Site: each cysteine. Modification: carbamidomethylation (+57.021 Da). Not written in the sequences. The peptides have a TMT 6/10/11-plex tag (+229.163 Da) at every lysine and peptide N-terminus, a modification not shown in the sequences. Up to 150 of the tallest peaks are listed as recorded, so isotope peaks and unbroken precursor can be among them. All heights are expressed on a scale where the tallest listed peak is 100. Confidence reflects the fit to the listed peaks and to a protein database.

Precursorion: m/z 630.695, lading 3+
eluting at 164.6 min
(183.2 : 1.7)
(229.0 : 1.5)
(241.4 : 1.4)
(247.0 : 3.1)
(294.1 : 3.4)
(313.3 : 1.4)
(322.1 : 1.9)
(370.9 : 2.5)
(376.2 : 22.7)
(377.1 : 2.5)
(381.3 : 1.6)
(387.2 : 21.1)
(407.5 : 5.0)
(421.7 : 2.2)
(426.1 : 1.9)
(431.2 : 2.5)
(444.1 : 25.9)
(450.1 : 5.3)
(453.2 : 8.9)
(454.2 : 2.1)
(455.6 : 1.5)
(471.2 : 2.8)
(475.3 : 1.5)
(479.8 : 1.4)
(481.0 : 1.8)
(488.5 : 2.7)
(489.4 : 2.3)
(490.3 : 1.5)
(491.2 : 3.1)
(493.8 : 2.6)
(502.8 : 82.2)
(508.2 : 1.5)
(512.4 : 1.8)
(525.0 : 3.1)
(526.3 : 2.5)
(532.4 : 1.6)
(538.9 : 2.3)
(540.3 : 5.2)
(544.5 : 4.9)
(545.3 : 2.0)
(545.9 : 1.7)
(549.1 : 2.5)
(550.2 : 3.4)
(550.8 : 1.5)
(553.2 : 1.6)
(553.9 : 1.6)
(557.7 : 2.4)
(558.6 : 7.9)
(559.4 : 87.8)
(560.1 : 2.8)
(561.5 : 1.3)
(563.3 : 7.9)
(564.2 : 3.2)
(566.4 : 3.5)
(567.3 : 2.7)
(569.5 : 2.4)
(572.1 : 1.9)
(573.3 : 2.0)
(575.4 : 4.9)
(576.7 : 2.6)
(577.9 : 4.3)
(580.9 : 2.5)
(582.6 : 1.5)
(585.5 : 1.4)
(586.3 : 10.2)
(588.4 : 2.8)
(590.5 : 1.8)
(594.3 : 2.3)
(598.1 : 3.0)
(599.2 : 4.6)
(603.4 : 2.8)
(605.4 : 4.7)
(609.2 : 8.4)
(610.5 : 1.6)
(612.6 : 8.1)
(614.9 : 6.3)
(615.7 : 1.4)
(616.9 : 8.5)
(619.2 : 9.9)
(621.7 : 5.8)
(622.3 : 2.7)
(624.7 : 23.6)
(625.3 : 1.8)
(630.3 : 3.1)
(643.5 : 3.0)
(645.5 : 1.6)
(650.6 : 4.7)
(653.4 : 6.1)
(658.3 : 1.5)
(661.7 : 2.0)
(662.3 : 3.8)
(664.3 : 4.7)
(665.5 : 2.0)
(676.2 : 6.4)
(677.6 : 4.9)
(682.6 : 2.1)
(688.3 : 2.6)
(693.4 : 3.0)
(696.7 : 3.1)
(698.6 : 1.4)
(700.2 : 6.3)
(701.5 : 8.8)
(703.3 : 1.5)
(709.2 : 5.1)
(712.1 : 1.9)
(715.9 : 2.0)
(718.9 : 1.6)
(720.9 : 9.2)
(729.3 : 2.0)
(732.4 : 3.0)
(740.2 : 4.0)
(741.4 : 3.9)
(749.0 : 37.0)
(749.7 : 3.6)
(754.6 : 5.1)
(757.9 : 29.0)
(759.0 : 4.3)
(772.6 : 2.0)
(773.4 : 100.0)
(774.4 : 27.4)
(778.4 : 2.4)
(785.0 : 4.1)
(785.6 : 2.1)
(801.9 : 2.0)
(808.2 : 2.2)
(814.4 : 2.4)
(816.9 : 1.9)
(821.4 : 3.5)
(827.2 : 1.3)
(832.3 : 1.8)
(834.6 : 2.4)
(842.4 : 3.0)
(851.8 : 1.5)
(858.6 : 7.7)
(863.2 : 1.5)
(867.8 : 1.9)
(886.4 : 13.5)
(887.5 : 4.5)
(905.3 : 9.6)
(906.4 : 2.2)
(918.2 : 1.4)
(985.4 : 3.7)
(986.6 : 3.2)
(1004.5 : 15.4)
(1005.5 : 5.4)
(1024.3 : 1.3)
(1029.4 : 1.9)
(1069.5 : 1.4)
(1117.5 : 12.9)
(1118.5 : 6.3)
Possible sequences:
#1 QLADTM[Oxidation]VLPIIQFR [confident]
Modified residues: oxidation on M6 | Intensity explained: 54% | Bonds covered: 6 of 13 | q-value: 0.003 | Source protein: DCC-interacting protein 13-beta (APPL2, Q8NEU8) | Residues: 106-119 | Organism: Homo sapiens | Neutral mass: 1889.063 Da
Labelled peaks:
387.2	y6²⁺
444.1	y7²⁺
450.1	y3
453.2	b2-H2O or b6²⁺
471.2	b2
502.8	b7²⁺
559.4	b8²⁺
563.3	y4
564.2	y4 iso1
624.7	precursor-H2O³⁺
701.5	y12-H2O²⁺
720.9	b11²⁺
757.9	y13-H2O²⁺
773.4	y6
774.4	y6 iso1
886.4	y7
887.5	y7 iso1
905.3	b6
906.4	b6 iso1
985.4	y8
1004.5	b7
1005.5	b7 iso1
1117.5	b8
1118.5	b8 iso1

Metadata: Sample species: Homo sapiens. Digestion of the proteins employed trypsin. Fragmentation was carried out by CID, with Orbitrap Fusion as the instrument. Fragment tolerance: 0.5 m/z.